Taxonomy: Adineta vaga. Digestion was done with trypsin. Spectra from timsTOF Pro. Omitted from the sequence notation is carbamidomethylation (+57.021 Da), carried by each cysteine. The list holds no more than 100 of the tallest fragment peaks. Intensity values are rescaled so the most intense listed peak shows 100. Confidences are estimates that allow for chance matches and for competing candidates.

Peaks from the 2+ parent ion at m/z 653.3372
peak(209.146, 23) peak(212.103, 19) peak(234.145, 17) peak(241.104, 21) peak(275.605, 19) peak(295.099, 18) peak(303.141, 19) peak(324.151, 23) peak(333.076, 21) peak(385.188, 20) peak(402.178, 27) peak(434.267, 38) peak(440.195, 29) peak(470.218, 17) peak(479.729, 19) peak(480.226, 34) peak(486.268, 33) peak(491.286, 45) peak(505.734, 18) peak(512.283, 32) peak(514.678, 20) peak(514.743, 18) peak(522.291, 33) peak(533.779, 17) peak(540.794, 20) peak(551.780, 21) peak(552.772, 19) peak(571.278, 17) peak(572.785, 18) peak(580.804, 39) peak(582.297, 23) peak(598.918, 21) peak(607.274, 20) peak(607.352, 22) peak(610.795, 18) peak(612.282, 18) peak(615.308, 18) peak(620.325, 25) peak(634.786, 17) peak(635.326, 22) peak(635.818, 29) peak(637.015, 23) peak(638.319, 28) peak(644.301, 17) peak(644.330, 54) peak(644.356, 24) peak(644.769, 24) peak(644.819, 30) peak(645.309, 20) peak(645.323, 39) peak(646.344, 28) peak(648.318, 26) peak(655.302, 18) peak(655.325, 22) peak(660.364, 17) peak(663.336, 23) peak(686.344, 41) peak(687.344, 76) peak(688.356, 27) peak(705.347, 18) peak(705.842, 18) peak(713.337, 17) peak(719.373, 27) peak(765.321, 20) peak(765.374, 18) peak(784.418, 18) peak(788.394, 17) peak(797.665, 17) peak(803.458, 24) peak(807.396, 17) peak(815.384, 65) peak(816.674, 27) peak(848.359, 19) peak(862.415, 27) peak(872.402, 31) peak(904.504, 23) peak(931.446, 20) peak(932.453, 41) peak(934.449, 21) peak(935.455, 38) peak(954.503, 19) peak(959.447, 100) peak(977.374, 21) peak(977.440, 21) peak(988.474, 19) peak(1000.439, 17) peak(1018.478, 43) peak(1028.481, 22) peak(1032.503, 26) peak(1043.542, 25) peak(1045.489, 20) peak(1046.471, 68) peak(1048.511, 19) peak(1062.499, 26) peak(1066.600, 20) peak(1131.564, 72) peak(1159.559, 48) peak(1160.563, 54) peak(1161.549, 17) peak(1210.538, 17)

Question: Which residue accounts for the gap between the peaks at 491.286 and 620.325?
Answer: With a residue mass of 129.043, glutamate (E) matches the gap of 129.039.

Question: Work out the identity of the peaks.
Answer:
y4	434.267
y5	491.286
y6	620.325
y10	1048.511
b4	486.268
b5	615.308
b6	686.344
b7	815.384
b8	872.402
b9	959.447
b9++	480.226
b10	1046.471
b11	1159.559
b10-H2O	1028.481
b10-H2O++	514.743
b11-H2O++	571.278
a9	931.446
a10	1018.478
a11	1131.564
prec-H2O++	644.330
prec-NH3++	644.819
prec-NH3++ 13C	645.323
b11 13C	1160.563

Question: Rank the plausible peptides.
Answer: TRLDEAEGSSLK
Reliability: high, 99%
Other candidates: n/a

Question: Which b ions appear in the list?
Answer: b4, b5, b6, b7, b8, b9, b10 and b11.

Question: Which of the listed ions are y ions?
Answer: y4, y5, y6 and y10.

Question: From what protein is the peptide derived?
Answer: Myosin heavy chain (EDS130_LOCUS17796, A0A814KYG7, Adineta ricciae), residues 2145 to 2156; it is shared, with other genes numbering 2.